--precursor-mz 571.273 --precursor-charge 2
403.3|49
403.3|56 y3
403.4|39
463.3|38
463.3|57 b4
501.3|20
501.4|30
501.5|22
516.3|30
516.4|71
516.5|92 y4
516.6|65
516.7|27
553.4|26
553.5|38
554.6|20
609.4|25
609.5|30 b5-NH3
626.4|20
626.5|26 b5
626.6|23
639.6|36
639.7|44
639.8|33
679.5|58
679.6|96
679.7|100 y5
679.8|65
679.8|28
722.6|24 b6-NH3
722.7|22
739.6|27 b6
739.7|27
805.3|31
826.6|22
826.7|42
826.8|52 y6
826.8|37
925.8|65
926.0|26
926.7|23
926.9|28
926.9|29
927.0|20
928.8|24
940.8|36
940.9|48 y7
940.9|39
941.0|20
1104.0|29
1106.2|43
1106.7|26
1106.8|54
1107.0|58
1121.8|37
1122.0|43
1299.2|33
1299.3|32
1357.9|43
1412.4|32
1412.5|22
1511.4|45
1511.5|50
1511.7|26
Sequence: (cam)-SGNFYINNR
Conf.: 0.30
Neutral mass: 1140.531 Da

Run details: The study covers Mycoplasmoides genitalium G37 and Mycoplasma mycoides subsp. capri str. GM12. Sample details: strain: JCVI-Syn3A; material: membrane-enriched cell fraction; genotype: synthetic minimal genome; medium: SP4 medium with 3 mg/mL maltose; time: stationary phase; extract: trypsin/Lys-C digest, C18 cleanup. enzyme=trypsin. The spectra were recorded on LTQ Orbitrap Velos Pro. Fragment masses are of low resolution, good to about 0.5 m/z.